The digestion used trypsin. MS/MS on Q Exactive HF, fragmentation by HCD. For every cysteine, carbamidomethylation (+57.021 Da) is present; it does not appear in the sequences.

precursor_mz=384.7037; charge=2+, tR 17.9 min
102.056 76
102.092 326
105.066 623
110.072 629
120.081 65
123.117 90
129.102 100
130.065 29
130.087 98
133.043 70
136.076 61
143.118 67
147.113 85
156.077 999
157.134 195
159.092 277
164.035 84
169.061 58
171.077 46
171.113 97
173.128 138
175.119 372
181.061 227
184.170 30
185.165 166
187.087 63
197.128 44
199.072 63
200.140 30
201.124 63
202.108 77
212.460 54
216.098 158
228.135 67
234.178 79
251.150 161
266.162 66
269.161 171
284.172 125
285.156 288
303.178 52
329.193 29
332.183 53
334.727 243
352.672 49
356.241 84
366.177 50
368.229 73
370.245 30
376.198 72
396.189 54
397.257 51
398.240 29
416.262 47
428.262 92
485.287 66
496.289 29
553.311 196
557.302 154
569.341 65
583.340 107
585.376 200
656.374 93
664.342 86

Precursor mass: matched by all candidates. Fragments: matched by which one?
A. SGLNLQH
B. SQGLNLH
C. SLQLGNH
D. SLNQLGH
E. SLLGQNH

Answer: B (SQGLNLH).

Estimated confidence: probable
Peak identities: y1 (156.077) | y2 (269.161) | y4 (496.289) | y5 (553.311) | b2 (216.098) | y2-H2O (251.150) | y3-NH3 (366.177) | y6-NH3 (664.342) | b2-NH3 (199.072) | internal-GLN (285.156) | internal-GLNL (398.240) | H immonium (110.072)